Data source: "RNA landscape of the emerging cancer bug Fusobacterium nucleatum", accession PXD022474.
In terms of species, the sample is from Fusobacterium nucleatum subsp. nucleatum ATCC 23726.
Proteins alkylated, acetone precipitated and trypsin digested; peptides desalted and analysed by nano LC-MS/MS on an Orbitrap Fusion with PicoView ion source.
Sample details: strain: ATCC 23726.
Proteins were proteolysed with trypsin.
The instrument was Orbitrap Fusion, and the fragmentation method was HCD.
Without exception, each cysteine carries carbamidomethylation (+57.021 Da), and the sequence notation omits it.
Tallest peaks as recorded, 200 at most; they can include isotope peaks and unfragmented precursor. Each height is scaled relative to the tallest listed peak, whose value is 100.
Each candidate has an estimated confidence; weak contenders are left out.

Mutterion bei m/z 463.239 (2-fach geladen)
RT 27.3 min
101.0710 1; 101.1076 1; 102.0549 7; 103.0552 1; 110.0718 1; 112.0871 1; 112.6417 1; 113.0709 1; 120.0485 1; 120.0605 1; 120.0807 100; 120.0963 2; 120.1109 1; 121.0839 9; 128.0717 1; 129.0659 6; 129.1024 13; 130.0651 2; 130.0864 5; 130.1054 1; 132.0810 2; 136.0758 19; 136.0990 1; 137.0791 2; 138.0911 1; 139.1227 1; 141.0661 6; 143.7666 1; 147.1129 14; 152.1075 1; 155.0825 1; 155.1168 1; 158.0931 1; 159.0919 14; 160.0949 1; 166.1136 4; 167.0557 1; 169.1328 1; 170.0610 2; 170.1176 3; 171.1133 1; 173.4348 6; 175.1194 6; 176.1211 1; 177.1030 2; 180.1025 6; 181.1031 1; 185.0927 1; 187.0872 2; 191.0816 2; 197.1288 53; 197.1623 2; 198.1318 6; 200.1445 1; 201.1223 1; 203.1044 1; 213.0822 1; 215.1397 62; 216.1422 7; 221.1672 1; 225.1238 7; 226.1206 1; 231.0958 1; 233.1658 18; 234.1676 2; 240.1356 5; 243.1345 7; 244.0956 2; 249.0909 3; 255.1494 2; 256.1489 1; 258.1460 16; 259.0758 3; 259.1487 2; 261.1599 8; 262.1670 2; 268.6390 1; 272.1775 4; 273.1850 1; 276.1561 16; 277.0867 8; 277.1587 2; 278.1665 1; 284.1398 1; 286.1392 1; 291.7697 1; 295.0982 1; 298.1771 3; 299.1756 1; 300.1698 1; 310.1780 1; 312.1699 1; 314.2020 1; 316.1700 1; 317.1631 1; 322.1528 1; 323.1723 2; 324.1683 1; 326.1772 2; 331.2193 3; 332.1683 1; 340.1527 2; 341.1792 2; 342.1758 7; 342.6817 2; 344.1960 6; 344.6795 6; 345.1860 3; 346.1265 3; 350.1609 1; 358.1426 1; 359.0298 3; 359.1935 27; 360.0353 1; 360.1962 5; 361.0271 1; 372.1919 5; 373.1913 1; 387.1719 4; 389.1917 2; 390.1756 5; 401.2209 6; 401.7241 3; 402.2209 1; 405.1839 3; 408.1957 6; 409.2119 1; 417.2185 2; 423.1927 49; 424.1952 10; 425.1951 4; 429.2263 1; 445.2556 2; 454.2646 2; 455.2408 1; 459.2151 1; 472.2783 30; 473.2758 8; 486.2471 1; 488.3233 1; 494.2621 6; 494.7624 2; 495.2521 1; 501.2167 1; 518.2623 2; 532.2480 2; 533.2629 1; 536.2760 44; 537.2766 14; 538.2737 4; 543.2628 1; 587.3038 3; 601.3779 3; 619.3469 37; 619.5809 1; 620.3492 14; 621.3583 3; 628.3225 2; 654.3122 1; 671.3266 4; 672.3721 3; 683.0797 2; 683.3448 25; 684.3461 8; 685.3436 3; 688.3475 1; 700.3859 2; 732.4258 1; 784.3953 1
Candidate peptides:
1) ELFLM[Oxidation]EK | 0.98
Elemental formula: C42H68N8O13S | Monoisotopic mass: 924.4627 Da | Cleavages seen: 5 of 6 | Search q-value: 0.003 | Protein's organism: Fusobacterium nucleatum | Order not shown by the fragments: E1-L2
Peak assignments: immonium K = 101.1076 | a(1) = 102.0549 | immonium F = 120.0807 | immonium F 13C = 121.0839 | y(1)-H2O = 129.1024 | y(1)-NH3 = 130.0864 | y(1)-H2O 13C = 130.1054 | y(1) = 147.1129 | a(2) = 215.1397 | a(2) 13C = 216.1422 | b(2)-H2O = 225.1238 | internal LF-CO = 233.1658 | internal LF-CO 13C = 234.1676 | b(2) = 243.1345 | internal M[Oxidation]E-CO = 249.0909 | y(2)-H2O = 258.1460 | internal M[Oxidation]E-H2O = 259.0758 | y(2)-H2O 13C = 259.1487 | internal LF = 261.1599 | y(4) 2+ = 268.6390 | y(2) = 276.1561 | internal M[Oxidation]E = 277.0867 | y(2) 13C = 277.1587 | y(5)-CH4SO 2+ = 310.1780 | y(5) 2+ = 342.1758 | y(3)-CH4SO = 359.1935 | y(3)-CH4SO 13C = 360.1962 | b(3)-H2O = 372.1919 | b(3)-H2O 13C = 373.1913 | y(3)-H2O = 405.1839 | internal FLM[Oxidation] = 408.1957 | y(3) = 423.1927 | y(3) 13C = 424.1952 | y(3) 13C2 = 425.1951 | y(4)-H2O = 518.2623 | y(4) = 536.2760 | y(4) 13C = 537.2766 | y(5)-CH4SO = 619.3469 | y(5)-CH4SO 13C = 620.3492 | y(5)-CH4SO 13C2 = 621.3583 | y(5) = 683.3448 | y(5) 13C = 684.3461 | y(5) 13C2 = 685.3436 | y(6)-CH4SO = 732.4258
Another precursor seems to contribute: KITEDLYWIGANDRR (4+), giving y(1) = 175.1194 | y(2) = 331.2193 | b(4) = 472.2783 | b(5) = 587.3038 | y(6) = 688.3475 | b(6) = 700.3859